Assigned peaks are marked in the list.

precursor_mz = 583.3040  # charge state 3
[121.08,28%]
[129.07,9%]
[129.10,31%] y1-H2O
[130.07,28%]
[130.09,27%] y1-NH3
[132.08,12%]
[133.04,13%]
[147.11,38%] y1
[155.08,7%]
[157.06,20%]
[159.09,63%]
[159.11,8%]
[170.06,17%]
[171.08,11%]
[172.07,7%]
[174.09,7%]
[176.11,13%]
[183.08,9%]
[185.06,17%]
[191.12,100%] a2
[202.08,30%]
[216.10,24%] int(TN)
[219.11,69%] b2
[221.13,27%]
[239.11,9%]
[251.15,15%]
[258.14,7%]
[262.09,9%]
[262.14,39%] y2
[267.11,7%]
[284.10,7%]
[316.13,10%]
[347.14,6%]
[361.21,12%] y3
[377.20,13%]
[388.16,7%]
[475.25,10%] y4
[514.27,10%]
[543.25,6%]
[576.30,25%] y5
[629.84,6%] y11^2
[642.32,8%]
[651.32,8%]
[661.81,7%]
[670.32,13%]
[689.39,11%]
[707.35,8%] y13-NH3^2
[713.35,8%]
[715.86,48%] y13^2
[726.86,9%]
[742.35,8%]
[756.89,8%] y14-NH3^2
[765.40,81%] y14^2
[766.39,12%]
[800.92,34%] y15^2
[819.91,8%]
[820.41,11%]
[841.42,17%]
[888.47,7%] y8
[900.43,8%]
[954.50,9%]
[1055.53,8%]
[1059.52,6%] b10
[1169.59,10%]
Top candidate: FAVGDRVDAQITNVDK (prob. 99%)
Modified residues: none | Theoretical neutral mass: 1746.8901 Da | Precursor mass error: +0.1 ppm | Matched intensity: 49% | Bonds covered: 11 of 15 | Protein match: 30S ribosomal protein S1 (CCNA_03702, A0A0H3CCW5) | Protein positions: 506-521 | Precursor neutral mass: 1746.890 Da | Residues whose order the peaks leave open: G4-D5, R6-D8, A9-Q10

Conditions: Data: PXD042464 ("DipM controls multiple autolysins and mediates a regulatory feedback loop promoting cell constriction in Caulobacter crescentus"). Organism of origin: Caulobacter vibrioides. Conditions of this sample: strain: NA1000 derivative; material: cells; extract: anti-FLAG co-immunoprecipitation after formaldehyde crosslinking. Enzyme used for proteolysis: trypsin. Peptides were fragmented with HCD and the spectra were recorded on Q Exactive Plus.